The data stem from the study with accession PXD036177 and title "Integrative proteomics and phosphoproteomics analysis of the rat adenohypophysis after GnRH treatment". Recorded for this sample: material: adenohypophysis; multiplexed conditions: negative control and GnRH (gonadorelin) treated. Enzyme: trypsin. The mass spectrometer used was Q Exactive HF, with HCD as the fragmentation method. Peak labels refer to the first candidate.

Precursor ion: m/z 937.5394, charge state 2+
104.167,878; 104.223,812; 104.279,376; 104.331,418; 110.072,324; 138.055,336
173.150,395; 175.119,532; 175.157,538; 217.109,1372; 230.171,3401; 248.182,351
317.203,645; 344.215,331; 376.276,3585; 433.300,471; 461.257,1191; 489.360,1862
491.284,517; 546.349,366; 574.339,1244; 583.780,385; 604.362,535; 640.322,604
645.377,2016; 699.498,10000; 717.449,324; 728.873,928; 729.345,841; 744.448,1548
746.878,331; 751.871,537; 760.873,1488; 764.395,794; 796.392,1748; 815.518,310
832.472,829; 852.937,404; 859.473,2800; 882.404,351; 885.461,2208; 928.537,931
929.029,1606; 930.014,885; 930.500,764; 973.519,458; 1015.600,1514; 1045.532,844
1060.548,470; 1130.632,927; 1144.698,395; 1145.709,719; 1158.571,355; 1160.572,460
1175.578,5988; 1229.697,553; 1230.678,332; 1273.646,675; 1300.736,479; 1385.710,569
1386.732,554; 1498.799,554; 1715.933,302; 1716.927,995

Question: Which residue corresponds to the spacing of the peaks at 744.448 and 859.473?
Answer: It works out to 115.025, which fits aspartate (D) (residue mass 115.027).

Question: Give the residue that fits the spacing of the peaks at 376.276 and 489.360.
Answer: The gap is 113.084, which matches leucine or isoleucine (L/I), residue mass 113.084.

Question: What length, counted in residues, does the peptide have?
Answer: Its length is 14 residues.

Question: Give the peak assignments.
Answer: y1+ +K[TMT6plex] (376.28), y2+ +L (489.36), y4+ +PI (699.50), y7+ +NSD (1015.60), y8+ +D (1130.63), y9+ +V (1229.70), y10+ +A (1300.74), b1+ +[TMT6plex]-S (317.20), b3+ +GS (461.26), b4+ +L (574.34), b5+ +A (645.38), b6+ +V (744.45), b7+ +D (859.47), b8+ +N (973.52), b9+ +S (1060.55), b10+ +D (1175.58), b12+ +PI (1385.71), b13+ +L (1498.80), a4+ (546.35), prec-H2O++ (928.54), prec-NH3++ (929.03), cleaved tag (230.17)

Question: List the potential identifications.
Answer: [TMT6plex]-SGSLAVDNSDPILK[TMT6plex]
Assignment confidence: confident, 99%

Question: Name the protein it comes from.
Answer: Glycogen debranching enzyme (Agl, A6HVA9), residues 876 to 889.

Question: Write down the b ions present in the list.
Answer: b1, b3, b4, b5, b6, b7, b8, b9, b10, b12 and b13.